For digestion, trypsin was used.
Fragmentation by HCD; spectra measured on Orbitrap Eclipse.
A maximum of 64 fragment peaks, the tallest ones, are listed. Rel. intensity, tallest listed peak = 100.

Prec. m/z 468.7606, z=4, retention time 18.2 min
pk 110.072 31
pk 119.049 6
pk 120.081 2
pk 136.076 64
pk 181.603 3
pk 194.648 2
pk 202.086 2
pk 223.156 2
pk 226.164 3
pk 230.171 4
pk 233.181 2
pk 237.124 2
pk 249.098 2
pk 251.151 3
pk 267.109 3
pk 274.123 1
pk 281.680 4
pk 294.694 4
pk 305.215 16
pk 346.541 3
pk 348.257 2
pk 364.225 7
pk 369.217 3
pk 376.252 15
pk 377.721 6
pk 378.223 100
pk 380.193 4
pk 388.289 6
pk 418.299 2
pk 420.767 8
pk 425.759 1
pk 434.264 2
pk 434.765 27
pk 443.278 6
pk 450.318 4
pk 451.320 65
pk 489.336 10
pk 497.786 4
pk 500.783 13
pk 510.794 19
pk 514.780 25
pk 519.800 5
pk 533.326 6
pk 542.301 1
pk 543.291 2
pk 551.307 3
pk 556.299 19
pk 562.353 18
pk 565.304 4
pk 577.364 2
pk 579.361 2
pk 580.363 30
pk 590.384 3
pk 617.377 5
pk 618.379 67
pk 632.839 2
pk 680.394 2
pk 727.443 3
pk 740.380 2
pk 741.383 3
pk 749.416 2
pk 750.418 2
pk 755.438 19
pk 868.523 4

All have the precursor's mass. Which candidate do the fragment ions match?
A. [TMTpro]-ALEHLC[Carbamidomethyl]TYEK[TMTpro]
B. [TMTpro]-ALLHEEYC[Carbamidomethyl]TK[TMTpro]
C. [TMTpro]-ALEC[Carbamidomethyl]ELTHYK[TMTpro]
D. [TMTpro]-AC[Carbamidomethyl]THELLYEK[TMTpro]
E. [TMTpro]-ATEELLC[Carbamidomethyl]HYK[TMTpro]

Option A. Matched b and y ion counts: 12 for A, 6 for B, 6 for C, 5 for D and 4 for E.

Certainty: firm
Labelled peaks: 378.223 [b4 2+]; 618.379 [b3]; 451.320 [y1]; 136.076 [imm(Y)]; 110.072 [imm(H)]; 580.363 [y2]; 434.765 [b5 2+]; 514.780 [b6 2+]; 755.438 [b4]; 556.299 [b7-H2O 2+]; 562.353 [y2-H2O]; 305.215 [cleaved tag]; 376.252 [b1]; 489.336 [b2]; 281.680 [y2-H2O 2+]; 565.304 [b7 2+]; 868.523 [b5]; 380.193 [internal LEH]; 727.443 [a4]; 590.384 [a3]; 369.217 [b4-H2O 2+]; 267.109 [internal EH]; 226.164 [y1 2+]; 251.151 [internal HL]; 740.380 [y9-NH3 2+]; 348.257 [a1]; 249.098 [internal EH-H2O]; 223.156 [internal HL-CO]; 425.759 [b5-H2O 2+]; 274.123 [internal LC[Carbamidomethyl]]